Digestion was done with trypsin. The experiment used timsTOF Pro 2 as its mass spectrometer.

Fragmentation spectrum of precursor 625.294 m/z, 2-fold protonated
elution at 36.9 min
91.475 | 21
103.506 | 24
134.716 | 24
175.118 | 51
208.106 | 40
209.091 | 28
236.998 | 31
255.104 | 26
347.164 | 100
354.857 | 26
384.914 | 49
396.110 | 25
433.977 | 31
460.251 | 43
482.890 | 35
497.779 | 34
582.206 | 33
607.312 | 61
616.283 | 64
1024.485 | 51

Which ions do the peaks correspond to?
175.118  y1
208.106  b2-H2O
209.091  b2-NH3
347.164  y3
460.251  y4
607.312  y5
616.283  parent-H2O^2+
1024.485  y9

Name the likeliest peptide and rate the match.
QPSTDNFLGDR, probability 99%

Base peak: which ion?
m/z 347.164: y3, the last 3 residues (GDR), charge 1+.

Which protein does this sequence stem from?
LamG-like jellyroll fold domain-containing protein (GSPATT00002468001, A0DH22), residues 877 to 887; it is shared, with other genes numbering 1.

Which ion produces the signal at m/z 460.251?
The identity of the m/z 460.251 peak is y4: the last 4 residues (LGDR), charge 1+.

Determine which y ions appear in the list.
y1, y3, y4, y5 and y9.